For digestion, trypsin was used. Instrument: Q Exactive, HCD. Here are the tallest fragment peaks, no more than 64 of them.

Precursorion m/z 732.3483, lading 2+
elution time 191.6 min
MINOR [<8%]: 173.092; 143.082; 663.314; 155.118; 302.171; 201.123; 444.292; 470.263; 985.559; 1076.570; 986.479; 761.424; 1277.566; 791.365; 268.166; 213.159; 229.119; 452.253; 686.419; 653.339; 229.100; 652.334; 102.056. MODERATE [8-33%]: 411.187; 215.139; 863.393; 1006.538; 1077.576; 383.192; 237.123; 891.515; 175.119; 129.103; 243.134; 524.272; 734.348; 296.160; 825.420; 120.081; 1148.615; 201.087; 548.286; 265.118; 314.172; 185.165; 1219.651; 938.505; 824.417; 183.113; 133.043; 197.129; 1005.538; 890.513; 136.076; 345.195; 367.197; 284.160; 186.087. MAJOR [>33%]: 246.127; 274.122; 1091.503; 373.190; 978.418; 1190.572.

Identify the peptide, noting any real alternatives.
C[+57.0215]LVLDEADEMLR
How sure: 99%

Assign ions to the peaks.
* 102.056 = E immonium
* 133.043 = a(1)
* 173.092 = EA-CO internal
* 175.119 = y(1)
* 185.165 = LV-CO internal
* 201.087 = EA internal
* 201.123 = LD-CO internal
* 213.159 = LV internal
* 229.119 = LD internal
* 246.127 = a(2)
* 274.122 = b(2)
* 345.195 = a(3)
* 373.190 = b(3)
* 548.286 = y(4)
* 652.334 = y(11)++
* 663.314 = y(5)
* 734.348 = y(6)
* 863.393 = y(7)
* 978.418 = y(8)
* 1091.503 = y(9)
* 1190.572 = y(10)

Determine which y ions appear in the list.
y1, y4, y5, y6, y7, y8, y9, y10 and y11.

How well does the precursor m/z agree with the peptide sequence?
A theoretical m/z of 732.3471 puts the error at +1.7 ppm.

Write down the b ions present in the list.
b2 and b3.